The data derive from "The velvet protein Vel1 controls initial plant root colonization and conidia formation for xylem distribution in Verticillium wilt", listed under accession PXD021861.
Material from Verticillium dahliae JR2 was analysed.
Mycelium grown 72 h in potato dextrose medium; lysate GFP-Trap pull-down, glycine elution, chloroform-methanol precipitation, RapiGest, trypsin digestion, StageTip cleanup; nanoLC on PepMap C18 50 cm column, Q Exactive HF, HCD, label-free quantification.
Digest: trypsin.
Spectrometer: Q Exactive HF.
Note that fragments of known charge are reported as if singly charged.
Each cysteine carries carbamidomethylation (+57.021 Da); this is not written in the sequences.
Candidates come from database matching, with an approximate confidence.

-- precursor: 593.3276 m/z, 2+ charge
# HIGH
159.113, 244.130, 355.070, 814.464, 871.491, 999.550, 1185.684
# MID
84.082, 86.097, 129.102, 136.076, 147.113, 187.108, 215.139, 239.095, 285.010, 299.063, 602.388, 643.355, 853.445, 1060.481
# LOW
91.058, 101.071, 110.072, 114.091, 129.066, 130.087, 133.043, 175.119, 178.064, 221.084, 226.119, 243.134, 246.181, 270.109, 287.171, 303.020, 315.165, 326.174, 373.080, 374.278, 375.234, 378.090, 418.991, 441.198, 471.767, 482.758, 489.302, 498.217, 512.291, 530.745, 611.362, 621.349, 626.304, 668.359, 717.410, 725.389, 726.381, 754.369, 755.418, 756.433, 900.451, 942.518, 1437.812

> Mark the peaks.
147.11 -> y1; 246.18 -> y2; 374.28 -> y3; 489.30 -> y4; 602.39 -> y5; 717.41 -> y6; 814.46 -> y7; 871.49 -> y8; 942.52 -> y9; 471.77 -> y9++; 999.55 -> y10; 187.11 -> b2; 244.13 -> b3; 315.17 -> b4; 129.10 -> y1-H2O; 130.09 -> y1-NH3; 226.12 -> b3-H2O; 159.11 -> a2; 287.17 -> a4; 101.07 -> int GA-CO; 129.07 -> int GA; 270.11 -> int GPD; 326.17 -> int PDL; 441.20 -> int PDLD; 668.36 -> int PDLDKV; 84.08 -> imm(K-NH3); 86.10 -> imm(L/I)

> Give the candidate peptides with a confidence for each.
1. SVGAGPDLDKVK, very strong

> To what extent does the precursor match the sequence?
The error is +0.5 ppm relative to the theoretical m/z of 593.3273.

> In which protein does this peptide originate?
Large ribosomal subunit protein uL4 C-terminal domain-containing protein (BJF96_g1347, A0AA44WRC8), residues 1094 to 1105 (other genes whose proteins hold it: 1).

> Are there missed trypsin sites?
The missed-cleavage count is 1, with no cut after K10.